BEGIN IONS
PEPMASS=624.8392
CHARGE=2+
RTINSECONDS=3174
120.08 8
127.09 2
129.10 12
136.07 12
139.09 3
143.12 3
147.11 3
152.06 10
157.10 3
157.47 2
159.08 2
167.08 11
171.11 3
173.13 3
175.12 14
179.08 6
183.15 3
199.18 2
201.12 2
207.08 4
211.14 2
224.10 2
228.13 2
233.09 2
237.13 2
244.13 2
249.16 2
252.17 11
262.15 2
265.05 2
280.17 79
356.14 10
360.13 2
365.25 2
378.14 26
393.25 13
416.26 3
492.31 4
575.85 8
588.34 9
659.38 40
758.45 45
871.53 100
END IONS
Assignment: S[Phospho]PILVATAVAAR
Estimated confidence: firm
Could also be: none found
Modified residues: phosphorylation on S1
Calculated monoisotopic mass: 1247.6639 Da
Mass error: -0.0 ppm
Matched intensity: 77%
Bond coverage: 7 of 11
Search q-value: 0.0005
Precursor neutral mass: 1247.664 Da
Residues whose order the peaks leave open: S1-P2, T7-A8, V9-A11
Peak identities: 143.12 (VA-CO internal) | 167.08 (b2-H3PO4) | 171.11 (VA internal) | 175.12 (y1) | 183.15 (PI-CO internal) | 211.14 (PI internal) | 244.13 (ATA internal) | 265.05 (b2) | 280.17 (b3-H3PO4) | 360.13 (b3-H2O) | 378.14 (b3) | 393.25 (b4-H3PO4) | 416.26 (y4) | 492.31 (b5-H3PO4) | 575.85 (p-H3PO4++) | 588.34 (y6) | 659.38 (y7) | 758.45 (y8) | 871.53 (y9)

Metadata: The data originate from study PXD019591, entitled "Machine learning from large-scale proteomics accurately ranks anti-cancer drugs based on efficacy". Species sampled: Homo sapiens. Sample conditions: material: cancer cell line. Proteolysis: trypsin. MS/MS acquired on Q Exactive Plus.